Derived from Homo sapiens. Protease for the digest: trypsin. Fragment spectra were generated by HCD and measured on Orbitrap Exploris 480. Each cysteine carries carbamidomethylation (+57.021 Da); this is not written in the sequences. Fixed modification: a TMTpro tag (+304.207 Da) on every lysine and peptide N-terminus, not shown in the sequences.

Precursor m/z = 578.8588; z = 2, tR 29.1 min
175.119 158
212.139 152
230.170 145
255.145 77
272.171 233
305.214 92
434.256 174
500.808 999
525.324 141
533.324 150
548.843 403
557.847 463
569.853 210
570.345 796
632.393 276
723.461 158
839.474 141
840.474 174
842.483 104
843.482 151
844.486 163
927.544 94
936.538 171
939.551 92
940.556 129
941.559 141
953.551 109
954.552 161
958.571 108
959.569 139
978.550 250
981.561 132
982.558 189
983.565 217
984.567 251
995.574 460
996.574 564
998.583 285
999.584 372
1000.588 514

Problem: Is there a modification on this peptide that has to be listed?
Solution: No reportable modification.

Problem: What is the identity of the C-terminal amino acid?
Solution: R, that is, arginine.

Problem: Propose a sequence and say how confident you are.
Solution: {"EVVPRPR": "95%"}

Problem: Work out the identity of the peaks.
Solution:
175.119	y1
255.145	y2-NH3
272.171	y2
305.214	whole tag
434.256	b1
525.324	y4
533.324	b2
569.853	precursor-H2O++
570.345	precursor-NH3++
632.393	b3
723.461	y6

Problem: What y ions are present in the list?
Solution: y1, y2, y4 and y6.

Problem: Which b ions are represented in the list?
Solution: b1, b2 and b3.

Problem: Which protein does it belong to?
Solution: Fibronectin (FN1, P02751), residues 2037 to 2043.